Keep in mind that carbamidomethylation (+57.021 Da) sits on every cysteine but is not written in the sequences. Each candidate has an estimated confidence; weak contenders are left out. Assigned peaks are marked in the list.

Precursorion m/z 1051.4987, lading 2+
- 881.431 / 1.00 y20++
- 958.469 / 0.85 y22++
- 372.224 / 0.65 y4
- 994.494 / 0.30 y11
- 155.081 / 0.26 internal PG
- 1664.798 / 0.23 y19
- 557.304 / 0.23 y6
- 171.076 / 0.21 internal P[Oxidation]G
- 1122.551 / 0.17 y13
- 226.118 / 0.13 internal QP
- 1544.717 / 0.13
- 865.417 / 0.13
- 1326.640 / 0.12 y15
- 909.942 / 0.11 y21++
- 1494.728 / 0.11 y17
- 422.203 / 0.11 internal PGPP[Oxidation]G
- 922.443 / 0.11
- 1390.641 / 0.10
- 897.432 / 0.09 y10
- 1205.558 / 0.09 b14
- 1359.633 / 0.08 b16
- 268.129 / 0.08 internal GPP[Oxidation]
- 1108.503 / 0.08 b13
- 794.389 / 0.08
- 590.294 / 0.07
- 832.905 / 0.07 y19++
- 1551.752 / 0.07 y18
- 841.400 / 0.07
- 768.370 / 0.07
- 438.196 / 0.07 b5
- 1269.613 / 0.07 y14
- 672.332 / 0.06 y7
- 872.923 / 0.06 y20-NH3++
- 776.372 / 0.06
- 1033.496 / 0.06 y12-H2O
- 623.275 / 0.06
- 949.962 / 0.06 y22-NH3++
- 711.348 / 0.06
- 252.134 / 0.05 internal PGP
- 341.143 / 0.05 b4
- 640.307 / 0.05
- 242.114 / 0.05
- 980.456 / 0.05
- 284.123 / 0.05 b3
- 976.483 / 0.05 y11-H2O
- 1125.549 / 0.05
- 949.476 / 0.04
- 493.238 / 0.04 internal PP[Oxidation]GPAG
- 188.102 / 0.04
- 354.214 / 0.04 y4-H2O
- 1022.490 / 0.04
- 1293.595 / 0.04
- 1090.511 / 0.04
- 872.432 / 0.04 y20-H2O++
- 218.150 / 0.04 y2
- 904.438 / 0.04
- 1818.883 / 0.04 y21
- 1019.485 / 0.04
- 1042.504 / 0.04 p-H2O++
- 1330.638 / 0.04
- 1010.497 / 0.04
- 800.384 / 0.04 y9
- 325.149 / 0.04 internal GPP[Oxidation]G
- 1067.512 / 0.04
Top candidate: GEPGPP[Oxidation]GPAGFAGPPGADGQPGAK [highly likely, 90%]
Modifications: oxidation on P6; Measured neutral mass: 2100.983 Da; Order taken from the database: G1-E2, P8-A9, A12-G13, G19-Q20, P21-G22, A23-K24

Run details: The analysed material came from Homo sapiens. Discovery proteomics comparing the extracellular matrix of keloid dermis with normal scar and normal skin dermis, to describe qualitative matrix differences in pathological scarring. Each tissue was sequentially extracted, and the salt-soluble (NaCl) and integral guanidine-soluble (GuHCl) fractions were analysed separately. The sample: material: dermis (de-epithelialized skin); extract: 4 M guanidine hydrochloride (integral ECM fraction). The digest was prepared with trypsin. Measured on Q Exactive.